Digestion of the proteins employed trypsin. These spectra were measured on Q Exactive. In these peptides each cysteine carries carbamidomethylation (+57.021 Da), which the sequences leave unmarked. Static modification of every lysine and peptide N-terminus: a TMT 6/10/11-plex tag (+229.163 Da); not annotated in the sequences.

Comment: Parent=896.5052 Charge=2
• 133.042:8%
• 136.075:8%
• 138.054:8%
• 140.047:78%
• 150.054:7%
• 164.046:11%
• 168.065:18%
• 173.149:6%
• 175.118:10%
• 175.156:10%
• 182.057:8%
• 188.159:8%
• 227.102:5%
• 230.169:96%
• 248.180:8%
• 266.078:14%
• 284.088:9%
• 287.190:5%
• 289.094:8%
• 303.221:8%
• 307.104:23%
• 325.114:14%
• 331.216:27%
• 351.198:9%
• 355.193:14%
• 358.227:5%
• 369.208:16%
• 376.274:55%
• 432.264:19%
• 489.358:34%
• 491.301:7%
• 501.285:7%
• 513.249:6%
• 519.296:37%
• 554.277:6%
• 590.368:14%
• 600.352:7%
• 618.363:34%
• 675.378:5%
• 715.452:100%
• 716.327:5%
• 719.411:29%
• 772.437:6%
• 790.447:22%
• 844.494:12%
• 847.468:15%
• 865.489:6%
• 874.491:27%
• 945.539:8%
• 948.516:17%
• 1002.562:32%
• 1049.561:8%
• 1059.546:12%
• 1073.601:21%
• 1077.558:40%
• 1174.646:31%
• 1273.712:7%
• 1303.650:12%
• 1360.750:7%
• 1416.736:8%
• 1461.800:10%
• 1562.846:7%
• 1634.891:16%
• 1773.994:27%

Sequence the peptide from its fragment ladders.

Precursor (2+) at m/z 896.5052: neutral mass 1790.996 Da.

y series, C-terminal residue first, counted from water plus a proton (19.018):
y1 376.274: +357.256 = K(+229.16)
y2 489.358: +113.084 = L/I
y4 715.452: +226.094 = tentatively E + P, order unknown
y5 844.494: +129.042 = E
y6 945.539: +101.045 = T
y7 1002.562: +57.023 = G
y8 1073.601: +71.039 = A
y9 1174.646: +101.045 = T
y10 1273.712: +99.066 = V
y11 1360.750: +87.038 = S
y12 1461.800: +101.050 = T
MH+ minus the last y ion: 330.20 = T with the terminal +229.16

b series, N-terminal end first, starting from the mass of a proton (1.007):
b1 331.216: +330.209 = T with the terminal +229.16
b2 432.264: +101.048 = T
b3 519.296: +87.032 = S
b4 618.363: +99.067 = V
b5 719.411: +101.048 = T
b6 790.447: +71.036 = A
b7 847.468: +57.021 = G
b8 948.516: +101.048 = T
b9 1077.558: +129.042 = E
b11 1303.650: +226.092 = tentatively E + P, order unknown
b12 1416.736: +113.086 = L/I
Final b -> MH+ less water: 357.26 = K(+229.16)

So far the sequence reads TTSVTAGTE<226.092>LK, with masses in place of the unread parts. Each L may be isoleucine.

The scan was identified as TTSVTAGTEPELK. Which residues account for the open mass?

PE accounts for the 226.092 gap (calc. 226.095).
Whole peptide: calculated 1791.003 Da, measured 1790.996.

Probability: 0.99
Matched peaks:
- y1, 376.27
- y2, 489.36
- y4, 715.45
- y5, 844.49
- y6, 945.54
- y7, 1002.56
- y8, 1073.60
- y9, 1174.65
- y10, 1273.71
- y11, 1360.75
- y12, 1461.80
- b1, 331.22
- b2, 432.26
- b3, 519.30
- b4, 618.36
- b5, 719.41
- b6, 790.45
- b7, 847.47
- b8, 948.52
- b9, 1077.56
- b11, 1303.65
- b12, 1416.74
- b3-18, 501.29
- b4-18, 600.35
- b6-18, 772.44
- b9-18, 1059.55
- a1, 303.22
- a3, 491.30
- a4, 590.37
- a9, 1049.56
- int(EP), 227.10
- tag ion, 230.17